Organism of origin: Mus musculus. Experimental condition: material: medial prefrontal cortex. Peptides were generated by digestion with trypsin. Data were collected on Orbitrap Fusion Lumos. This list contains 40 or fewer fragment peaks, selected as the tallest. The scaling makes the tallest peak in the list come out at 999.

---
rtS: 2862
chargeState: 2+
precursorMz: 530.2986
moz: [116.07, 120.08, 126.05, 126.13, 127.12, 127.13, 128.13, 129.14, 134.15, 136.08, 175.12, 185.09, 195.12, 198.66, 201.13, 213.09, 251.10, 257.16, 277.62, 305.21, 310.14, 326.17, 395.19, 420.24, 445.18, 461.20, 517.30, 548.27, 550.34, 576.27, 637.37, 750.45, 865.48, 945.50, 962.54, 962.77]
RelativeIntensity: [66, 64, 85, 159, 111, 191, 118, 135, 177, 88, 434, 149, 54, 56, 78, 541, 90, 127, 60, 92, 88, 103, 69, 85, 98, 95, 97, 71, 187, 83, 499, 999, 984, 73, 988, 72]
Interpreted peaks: {"750.45": "y6", "962.54": "y8", "865.48": "y7", "213.09": "int(PD)", "637.37": "y5", "175.12": "y1", "550.34": "y4", "185.09": "int(PD-CO)", "257.16": "y2-NH3", "326.17": "int(PDL)", "251.10": "int(SY)", "136.08": "imm Y", "310.14": "b3", "576.27": "int(PDLSY)", "201.13": "int(LS)", "195.12": "b2"}
Candidate sequences:
#1 PPDLSYIVR [very high]
Elemental formula: C49H78N12O14
Error: +6.2 ppm
Bond coverage: 6 of 8
Protein: Cytochrome c1, heme protein, mitochondrial (Cyc1, Q9D0M3)
Neutral mass: 1058.583 Da
Termini: one end was not made by the enzyme
Residues whose order the peaks leave open: Y6-V8